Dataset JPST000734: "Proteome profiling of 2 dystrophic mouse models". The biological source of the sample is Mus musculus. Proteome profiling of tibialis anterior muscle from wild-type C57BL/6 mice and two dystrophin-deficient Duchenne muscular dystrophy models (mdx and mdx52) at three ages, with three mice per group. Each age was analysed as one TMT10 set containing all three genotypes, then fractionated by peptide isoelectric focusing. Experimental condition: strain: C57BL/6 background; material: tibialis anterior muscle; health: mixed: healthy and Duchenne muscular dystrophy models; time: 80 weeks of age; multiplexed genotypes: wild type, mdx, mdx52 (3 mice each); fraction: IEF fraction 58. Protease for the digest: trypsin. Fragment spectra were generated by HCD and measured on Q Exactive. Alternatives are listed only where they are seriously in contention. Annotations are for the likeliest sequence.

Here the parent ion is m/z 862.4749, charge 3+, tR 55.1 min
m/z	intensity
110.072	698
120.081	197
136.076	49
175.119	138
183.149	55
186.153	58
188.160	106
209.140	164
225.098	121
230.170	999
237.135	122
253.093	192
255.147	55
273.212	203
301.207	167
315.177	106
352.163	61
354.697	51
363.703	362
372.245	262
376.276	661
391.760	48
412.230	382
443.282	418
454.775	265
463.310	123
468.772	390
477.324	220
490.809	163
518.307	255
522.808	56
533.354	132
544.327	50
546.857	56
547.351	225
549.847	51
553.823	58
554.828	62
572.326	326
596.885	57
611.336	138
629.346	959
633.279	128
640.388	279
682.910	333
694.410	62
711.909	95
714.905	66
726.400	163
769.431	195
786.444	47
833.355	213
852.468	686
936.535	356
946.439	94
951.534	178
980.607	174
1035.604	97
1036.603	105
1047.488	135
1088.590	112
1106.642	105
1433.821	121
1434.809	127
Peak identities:
- 376.276: y1
- 477.324: y2
- 640.388: y3
- 769.431: y4
- 301.207: b1
- 372.245: b2
- 443.282: b3
- 572.326: b4
- 629.346: b5
- 726.400: b6
- 936.535: b8
- 1035.604: b9
- 1106.642: b10
- 1433.821: b13
- 852.468: y5-64
- 951.534: y6-64
- 1088.590: y7-64
- 611.336: b5-18
- 273.212: a1
- 544.327: a4
- 209.140: HV-28 internal
- 225.098: DH-28 internal
- 237.135: HV internal
- 253.093: DH internal
- 352.163: VDH internal
- 110.072: immonium H
- 136.076: immonium Y
- 230.170: cleaved tag
- 1036.603: b9 isotope
Sequence: [+229.1629]-AAAEGPPIVALVDHVM[+15.9949]EYTK[+229.1629] (prob. 95%)
Modifications: a TMT 6/10/11-plex tag on the N-terminus, oxidation on M16 and a TMT 6/10/11-plex tag on K20
Precursor error: +2.0 ppm
Intensity explained: 62%
Bonds covered: 14 of 19
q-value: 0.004
From protein: Carnitine O-acetyltransferase (Crat, P47934)
Residues: 344-363
Order taken from the database: P7-I8, L11-D13, H14-M16